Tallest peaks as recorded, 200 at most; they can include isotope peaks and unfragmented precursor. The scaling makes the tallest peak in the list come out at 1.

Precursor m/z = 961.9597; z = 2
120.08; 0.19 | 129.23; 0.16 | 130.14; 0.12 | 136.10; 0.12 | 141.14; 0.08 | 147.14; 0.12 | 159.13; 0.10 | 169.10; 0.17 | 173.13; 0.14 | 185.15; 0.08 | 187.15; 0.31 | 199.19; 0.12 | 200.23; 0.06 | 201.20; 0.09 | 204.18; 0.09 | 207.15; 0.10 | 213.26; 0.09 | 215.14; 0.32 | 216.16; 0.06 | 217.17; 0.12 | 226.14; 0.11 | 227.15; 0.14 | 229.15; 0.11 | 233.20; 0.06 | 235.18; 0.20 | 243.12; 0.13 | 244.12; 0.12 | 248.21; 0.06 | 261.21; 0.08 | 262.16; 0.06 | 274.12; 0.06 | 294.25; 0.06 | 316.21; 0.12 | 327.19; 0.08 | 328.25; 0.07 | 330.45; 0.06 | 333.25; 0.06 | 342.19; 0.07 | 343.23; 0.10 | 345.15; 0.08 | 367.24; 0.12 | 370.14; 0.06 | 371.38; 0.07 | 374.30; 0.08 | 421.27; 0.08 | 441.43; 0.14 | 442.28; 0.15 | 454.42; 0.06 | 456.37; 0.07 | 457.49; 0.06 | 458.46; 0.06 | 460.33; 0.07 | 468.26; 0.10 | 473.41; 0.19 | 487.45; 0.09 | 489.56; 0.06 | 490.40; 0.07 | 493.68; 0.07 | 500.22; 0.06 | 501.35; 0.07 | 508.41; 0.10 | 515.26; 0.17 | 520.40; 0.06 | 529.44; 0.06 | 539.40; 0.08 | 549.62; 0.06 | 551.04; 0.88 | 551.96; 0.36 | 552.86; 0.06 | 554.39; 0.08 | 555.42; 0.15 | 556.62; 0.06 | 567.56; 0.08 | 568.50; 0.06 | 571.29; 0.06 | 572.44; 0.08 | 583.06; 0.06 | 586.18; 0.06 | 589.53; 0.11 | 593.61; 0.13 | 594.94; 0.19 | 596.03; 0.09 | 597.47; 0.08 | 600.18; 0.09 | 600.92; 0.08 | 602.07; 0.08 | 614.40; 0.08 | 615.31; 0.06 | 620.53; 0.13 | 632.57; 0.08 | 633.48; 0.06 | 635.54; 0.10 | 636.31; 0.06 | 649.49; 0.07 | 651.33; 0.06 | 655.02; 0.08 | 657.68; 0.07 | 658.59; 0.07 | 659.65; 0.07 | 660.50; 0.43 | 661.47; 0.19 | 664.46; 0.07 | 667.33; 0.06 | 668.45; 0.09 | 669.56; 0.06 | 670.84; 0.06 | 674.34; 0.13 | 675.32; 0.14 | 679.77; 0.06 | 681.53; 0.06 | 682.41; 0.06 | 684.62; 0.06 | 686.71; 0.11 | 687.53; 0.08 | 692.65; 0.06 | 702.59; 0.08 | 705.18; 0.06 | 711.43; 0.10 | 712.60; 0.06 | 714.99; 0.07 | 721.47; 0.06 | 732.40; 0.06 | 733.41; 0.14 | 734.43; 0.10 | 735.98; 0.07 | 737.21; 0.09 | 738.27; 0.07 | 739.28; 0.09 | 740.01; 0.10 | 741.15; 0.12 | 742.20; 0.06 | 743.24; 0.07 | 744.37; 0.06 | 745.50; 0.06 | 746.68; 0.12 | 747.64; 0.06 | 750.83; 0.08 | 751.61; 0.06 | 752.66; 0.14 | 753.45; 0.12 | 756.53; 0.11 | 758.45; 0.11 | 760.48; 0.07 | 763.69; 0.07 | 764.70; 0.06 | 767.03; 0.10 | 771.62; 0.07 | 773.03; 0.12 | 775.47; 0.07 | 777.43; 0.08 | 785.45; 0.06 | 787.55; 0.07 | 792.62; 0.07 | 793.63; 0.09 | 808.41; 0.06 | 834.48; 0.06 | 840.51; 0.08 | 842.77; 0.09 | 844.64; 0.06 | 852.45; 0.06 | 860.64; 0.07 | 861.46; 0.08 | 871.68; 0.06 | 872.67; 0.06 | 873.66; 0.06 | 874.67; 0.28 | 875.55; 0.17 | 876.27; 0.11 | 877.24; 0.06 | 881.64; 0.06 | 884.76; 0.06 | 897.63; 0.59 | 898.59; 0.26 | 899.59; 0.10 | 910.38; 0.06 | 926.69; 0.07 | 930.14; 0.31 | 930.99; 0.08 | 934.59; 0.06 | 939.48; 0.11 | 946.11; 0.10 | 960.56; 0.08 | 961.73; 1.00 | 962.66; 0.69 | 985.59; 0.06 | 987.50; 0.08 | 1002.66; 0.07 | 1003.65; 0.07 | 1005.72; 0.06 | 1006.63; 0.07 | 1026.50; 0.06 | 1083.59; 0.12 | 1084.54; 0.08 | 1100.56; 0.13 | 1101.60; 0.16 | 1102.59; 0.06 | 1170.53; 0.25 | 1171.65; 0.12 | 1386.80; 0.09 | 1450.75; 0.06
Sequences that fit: unassigned

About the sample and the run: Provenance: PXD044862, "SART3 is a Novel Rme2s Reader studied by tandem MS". Taxonomy: Homo sapiens. Recorded for this sample: strain: HEK293T; material: cells; extract: GFP-Trap immunoprecipitation. For digestion, trypsin was used. MS instrument: Orbitrap Fusion | fragmentation: HCD. Expect fragment mass errors of up to 0.5 m/z.